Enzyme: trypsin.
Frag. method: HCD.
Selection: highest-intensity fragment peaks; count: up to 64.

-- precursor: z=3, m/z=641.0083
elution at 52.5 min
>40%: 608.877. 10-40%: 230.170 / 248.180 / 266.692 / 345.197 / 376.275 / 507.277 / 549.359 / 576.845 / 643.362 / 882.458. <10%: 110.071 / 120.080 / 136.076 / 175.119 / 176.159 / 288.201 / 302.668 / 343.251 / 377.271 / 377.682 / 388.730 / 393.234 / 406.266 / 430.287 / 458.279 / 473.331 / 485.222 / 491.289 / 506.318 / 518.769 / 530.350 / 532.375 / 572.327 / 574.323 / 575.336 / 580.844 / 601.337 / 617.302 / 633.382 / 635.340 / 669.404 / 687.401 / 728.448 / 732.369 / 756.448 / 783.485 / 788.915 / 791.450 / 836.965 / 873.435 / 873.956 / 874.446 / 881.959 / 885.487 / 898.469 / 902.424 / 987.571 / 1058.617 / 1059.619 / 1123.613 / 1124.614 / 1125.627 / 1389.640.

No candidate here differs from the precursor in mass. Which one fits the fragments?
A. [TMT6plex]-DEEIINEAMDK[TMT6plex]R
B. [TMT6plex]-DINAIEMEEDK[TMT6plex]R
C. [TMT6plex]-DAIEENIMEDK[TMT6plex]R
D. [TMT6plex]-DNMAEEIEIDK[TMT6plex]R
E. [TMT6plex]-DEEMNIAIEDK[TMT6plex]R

It is B, [TMT6plex]-DINAIEMEEDK[TMT6plex]R.

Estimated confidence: very strong, 99%
Assigned peaks: 175.12: y1, 230.17: whole tag, 266.69: y2++, 345.20: b1, 388.73: y4++, 430.29: a2, 458.28: b2, 518.77: y6++, 532.38: y2, 572.33: b3, 635.34: precursor-NH3+++, 643.36: b4, 728.45: a5, 732.37: y10++, 756.45: b5, 788.92: y11++, 873.96: b11++, 885.49: b6, 1389.64: b10